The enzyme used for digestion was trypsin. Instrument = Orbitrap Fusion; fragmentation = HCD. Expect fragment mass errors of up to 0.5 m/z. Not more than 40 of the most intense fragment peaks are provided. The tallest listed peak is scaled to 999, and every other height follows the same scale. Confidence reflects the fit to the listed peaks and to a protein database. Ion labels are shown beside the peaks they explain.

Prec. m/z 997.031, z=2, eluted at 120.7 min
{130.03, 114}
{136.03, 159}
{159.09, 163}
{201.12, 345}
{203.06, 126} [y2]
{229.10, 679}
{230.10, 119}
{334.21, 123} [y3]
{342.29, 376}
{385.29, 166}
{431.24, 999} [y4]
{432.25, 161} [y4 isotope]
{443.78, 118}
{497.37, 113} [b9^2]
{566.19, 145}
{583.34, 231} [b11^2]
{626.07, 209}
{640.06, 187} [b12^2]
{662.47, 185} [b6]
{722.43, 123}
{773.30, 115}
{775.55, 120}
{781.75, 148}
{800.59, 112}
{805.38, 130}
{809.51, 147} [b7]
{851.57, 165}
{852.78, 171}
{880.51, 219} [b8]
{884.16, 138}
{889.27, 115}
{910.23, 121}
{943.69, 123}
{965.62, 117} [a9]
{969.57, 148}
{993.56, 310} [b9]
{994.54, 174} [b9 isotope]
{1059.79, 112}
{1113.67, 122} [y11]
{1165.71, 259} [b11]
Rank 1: TNVPHIFAIGDIVGQPMLA (confidence 99%)
Chemical formula: C91H145N23O25S
Calculated monoisotopic mass: 1992.0503 Da
Explained intensity: 44%
Neutral mass: 1992.047 Da
Cleavage: one end was not made by the enzyme
Order taken from the database: T1-I6, G10-D11, V13-Q15, L18-A19